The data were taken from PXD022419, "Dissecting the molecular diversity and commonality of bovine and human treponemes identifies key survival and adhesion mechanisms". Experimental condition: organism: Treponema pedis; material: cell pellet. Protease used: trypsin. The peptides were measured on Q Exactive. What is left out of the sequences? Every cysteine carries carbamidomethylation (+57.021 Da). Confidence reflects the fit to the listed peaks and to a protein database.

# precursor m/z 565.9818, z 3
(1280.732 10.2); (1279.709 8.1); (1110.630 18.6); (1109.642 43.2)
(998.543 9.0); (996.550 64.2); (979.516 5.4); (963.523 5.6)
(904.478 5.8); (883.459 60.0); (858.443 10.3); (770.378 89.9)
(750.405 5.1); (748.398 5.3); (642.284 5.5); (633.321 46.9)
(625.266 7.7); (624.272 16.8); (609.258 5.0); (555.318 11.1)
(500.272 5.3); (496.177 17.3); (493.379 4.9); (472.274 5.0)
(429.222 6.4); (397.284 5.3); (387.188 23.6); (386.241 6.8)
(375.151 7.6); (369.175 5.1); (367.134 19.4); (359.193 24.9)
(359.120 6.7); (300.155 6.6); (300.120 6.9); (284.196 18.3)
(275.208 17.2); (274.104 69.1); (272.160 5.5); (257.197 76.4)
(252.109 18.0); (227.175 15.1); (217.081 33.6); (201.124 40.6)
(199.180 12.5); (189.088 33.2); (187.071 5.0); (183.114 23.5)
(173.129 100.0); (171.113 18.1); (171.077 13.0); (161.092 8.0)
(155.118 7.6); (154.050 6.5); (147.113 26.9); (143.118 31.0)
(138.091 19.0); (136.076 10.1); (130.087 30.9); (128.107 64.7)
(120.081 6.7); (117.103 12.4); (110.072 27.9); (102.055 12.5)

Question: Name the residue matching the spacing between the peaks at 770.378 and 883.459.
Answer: The match is leucine or isoleucine (L/I): gap 113.081, residue mass 113.084.

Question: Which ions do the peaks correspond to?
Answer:
mz,ion
147.113,y1 +K
275.208,y2 +K
633.321,y5 +NDE
770.378,y6 +H
883.459,y7 +I
996.550,y8 +L
1109.642,y9 +I
555.318,y9 2+
201.124,b2 +VT
130.087,y1-NH3
257.197,y2-H2O
386.241,y3-H2O
979.516,y8-NH3
183.114,b2-H2O
173.129,a2
143.118,int GI-CO
161.092,int TS-CO
171.077,int TS-H2O
171.113,int GI
187.071,int EG
189.088,int TS
199.180,int II-CO
217.081,int SE
227.175,int II
252.109,int HN
274.104,int SEG
284.196,int GII
300.155,int EGI
359.120,int NDE
367.134,int HND
375.151,int TSEG
387.188,int SEGI
397.284,int GIIL
496.177,int HNDE
102.055,immonium E
110.072,immonium H

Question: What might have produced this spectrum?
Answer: VTSEGIILIHNDEKK (99%)

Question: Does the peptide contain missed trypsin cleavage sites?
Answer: No cut occurred after K14, so the count is 1.